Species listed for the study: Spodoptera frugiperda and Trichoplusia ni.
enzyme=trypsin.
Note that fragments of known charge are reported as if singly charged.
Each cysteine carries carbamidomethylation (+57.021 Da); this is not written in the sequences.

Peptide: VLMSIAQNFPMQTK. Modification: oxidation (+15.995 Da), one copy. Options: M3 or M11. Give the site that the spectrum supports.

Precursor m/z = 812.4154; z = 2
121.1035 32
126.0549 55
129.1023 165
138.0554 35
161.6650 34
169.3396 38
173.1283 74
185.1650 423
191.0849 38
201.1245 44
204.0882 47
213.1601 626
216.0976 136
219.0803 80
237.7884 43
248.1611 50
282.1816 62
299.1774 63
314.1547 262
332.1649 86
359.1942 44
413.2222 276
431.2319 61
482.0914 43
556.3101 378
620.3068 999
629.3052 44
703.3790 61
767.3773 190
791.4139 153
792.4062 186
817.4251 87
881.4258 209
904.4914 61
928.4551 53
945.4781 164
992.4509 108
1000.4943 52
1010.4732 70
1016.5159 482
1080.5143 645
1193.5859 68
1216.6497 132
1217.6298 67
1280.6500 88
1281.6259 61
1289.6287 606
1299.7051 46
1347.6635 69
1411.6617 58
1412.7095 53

Placement on M11 fits y5 at 620.3068, y7 at 881.4258 and y9 at 1080.5143; placement on M3 does not. The site turns out to be M11: VLMSIAQNFPM(ox)QTK.

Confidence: 99%
Annotation:
- 248.1611: y2
- 620.3068: y5
- 767.3773: y6
- 881.4258: y7
- 1080.5143: y9
- 1193.5859: y10
- 1411.6617: y12
- 213.1601: b2
- 431.2319: b4
- 129.1023: y1-H2O
- 359.1942: y3-NH3
- 556.3101: y5-CH4SO
- 703.3790: y6-CH4SO
- 817.4251: y7-CH4SO
- 945.4781: y8-CH4SO
- 992.4509: y8-NH3
- 1016.5159: y9-CH4SO
- 413.2222: b4-H2O
- 185.1650: a2
- 173.1283: SI-CO internal
- 191.0849: MS-CO internal
- 201.1245: SI internal
- 219.0803: MS internal
- 314.1547: LMS-H2O internal
- 332.1649: LMS internal